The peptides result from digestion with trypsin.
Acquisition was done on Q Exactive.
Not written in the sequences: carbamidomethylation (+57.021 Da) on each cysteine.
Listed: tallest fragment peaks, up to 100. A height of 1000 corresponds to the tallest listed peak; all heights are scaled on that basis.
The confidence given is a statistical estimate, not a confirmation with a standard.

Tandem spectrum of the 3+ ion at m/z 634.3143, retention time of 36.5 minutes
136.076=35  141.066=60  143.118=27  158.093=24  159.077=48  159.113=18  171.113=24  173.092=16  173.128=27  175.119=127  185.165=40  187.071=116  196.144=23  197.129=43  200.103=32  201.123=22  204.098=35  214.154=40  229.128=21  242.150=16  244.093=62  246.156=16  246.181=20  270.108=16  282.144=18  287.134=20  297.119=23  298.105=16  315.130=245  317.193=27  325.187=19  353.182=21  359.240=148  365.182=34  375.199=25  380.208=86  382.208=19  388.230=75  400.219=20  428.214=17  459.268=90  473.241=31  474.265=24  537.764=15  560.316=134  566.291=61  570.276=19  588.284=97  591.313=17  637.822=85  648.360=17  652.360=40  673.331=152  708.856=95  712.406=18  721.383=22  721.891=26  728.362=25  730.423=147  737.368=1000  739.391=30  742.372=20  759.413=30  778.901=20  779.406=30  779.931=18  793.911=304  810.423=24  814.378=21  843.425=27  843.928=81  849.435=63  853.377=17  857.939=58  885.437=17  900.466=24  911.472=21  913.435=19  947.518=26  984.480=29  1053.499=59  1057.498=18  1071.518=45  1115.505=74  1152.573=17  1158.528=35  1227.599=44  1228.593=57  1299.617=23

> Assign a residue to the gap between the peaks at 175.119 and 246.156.
The difference is 71.037, which corresponds to alanine (A), residue mass 71.037.

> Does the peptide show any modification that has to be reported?
No, there is none to report.

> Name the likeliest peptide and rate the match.
ADQIGAAVTEADREDLAR [0.99]

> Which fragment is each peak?
- 737.368: y14++
- 793.911: y15++
- 315.130: b3
- 359.240: y3
- 175.119: y1
- 187.071: b2
- 588.284: y10++
- 708.856: y13++
- 380.208: y6++
- 637.822: y11++
- 244.093: int(DQ)
- 857.939: y16++
- 159.077: a2
- 214.154: int(QI-CO)
- 1158.528: y10-NH3
- 200.103: int(GAA)
- 473.241: y8++
- 759.413: y6
- 143.118: int(IG-CO)
- 728.362: y14-H2O++
- 171.113: int(IG)
- 158.093: y1-NH3
- 474.265: y4
- 297.119: b3-H2O
- 229.128: y2-NH3
- 287.134: a3
- 400.219: a4
- 1057.498: y9-NH3
- 428.214: b4
- 242.150: int(QI)
- 298.105: b3-NH3
- 246.156: y2
- 537.764: y9++
Likely co-fragmented peptide: VTYSHPEVASVGLTAAAAR [z=3] - b2 201.123, y3 317.193, y4 388.230, y5 459.268, y6 560.316, y8 730.423, b7 814.378, b8 913.435, b9 984.480, b12 1227.599